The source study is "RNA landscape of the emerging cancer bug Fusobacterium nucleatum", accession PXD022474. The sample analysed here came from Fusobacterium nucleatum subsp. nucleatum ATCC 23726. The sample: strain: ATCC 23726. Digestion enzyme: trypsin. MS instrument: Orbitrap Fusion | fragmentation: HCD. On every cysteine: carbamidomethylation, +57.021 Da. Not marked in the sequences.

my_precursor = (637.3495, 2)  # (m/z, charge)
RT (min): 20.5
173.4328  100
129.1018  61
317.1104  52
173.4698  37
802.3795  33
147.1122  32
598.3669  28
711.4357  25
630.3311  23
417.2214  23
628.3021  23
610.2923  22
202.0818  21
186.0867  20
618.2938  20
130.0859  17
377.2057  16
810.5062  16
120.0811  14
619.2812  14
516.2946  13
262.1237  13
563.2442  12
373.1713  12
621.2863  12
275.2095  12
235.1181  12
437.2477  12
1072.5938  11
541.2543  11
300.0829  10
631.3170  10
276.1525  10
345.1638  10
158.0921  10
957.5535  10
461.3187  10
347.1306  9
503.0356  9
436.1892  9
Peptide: SNDFVIHSVKK (99%)
Matched intensity: 37%
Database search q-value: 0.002
Protein: Pyridine nucleotide-disulfide oxidoreductase (HMPREF0397_0780, D5RC45)
Residues: 376-386
Organism: Fusobacterium nucleatum
Neutral mass: 1272.684 Da
Order taken from the database: S1-N2, H7-V9
Assignments:
173.4328  100 (none)
129.1018  61 (y1-H2O)
317.1104  52 (b3)
173.4698  37 (none)
802.3795  33 (none)
147.1122  32 (y1)
598.3669  28 (y5)
711.4357  25 (none)
630.3311  23 (none)
417.2214  23 (none)
628.3021  23 (none)
610.2923  22 (none)
202.0818  21 (b2)
186.0867  20 (none)
618.2938  20 (none)
130.0859  17 (y1-NH3)
377.2057  16 (none)
810.5062  16 (y7)
120.0811  14 (immonium F)
619.2812  14 (none)
516.2946  13 (none)
262.1237  13 (none)
563.2442  12 (b5)
373.1713  12 (none)
621.2863  12 (none)
275.2095  12 (y2)
235.1181  12 (none)
437.2477  12 (int(VIHS))
1072.5938  11 (y9)
541.2543  11 (none)
300.0829  10 (b3-NH3)
631.3170  10 (none)
276.1525  10 (none)
345.1638  10 (none)
158.0921  10 (none)
957.5535  10 (none)
461.3187  10 (none)
347.1306  9 (none)
503.0356  9 (none)
436.1892  9 (none)